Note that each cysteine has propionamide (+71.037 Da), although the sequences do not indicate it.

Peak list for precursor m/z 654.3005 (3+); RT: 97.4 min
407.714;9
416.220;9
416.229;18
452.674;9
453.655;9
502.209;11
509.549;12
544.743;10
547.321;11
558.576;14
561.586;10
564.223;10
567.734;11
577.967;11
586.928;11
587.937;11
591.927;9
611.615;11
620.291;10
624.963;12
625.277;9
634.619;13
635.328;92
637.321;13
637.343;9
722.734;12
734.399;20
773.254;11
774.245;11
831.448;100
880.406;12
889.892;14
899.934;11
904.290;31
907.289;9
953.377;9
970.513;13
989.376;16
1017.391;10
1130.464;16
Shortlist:
* LAMQEFMILPVGAANFR + an iron(III) ion in place of three protons (+52.911 Da) (site open) (low)
Precursor neutral mass: 1959.880 Da
Ions assigned: y8-NH3²⁺ = 407.71, y8²⁺ = 416.23, y6 = 635.33, y7 = 734.40, b6 = 773.25, y8 = 831.45, b7 = 904.29, b9 = 1130.46

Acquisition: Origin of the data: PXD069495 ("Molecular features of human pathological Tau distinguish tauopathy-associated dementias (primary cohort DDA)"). The sample material stems from Homo sapiens. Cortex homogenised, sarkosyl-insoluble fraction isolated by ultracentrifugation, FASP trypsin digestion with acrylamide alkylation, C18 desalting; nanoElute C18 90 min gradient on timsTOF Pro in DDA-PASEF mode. Digestion: trypsin. The peptides were measured on timsTOF Pro.